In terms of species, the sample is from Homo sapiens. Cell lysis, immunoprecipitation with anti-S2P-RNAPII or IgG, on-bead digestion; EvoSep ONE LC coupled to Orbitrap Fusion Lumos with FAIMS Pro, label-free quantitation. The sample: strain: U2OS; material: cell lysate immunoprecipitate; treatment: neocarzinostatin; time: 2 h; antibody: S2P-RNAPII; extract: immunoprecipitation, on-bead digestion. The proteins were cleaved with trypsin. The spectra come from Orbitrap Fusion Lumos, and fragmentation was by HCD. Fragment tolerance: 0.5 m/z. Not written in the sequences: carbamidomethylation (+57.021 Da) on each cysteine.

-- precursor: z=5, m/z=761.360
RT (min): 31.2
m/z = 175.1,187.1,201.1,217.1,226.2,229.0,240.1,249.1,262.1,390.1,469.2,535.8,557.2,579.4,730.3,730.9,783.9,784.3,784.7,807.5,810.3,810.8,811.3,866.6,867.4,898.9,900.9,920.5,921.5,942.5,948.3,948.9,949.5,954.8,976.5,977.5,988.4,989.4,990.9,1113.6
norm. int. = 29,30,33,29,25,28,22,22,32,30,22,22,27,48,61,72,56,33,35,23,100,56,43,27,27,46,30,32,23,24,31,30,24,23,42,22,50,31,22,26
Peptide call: (+42.01)-MDTQKDVQPPKQQPMIYICGECHTENEIKSR
Certainty: 0.90
Lower-ranked matches: none
Modified residues: acetylation on the N-terminus
Chemical formula: C159H256N46O54S4
Monoisotopic mass: 3801.7583 Da
Backbone bonds with an ion: 9 of 30
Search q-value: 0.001
Species: Homo sapiens
Observed mass: 3801.764 Da
Peak assignments: 175.1 -> y1, 262.1 -> y2, 390.1 -> b3 or y3, 557.2 -> y9++, 730.3 -> y12++, 783.9 -> b13++, 867.4 -> y14++, 948.3 -> y15++, 954.8 -> b16++, 976.5 -> y8, 977.5 -> y8 isotope, 988.4 -> b8, 989.4 -> b8 isotope, 1113.6 -> y9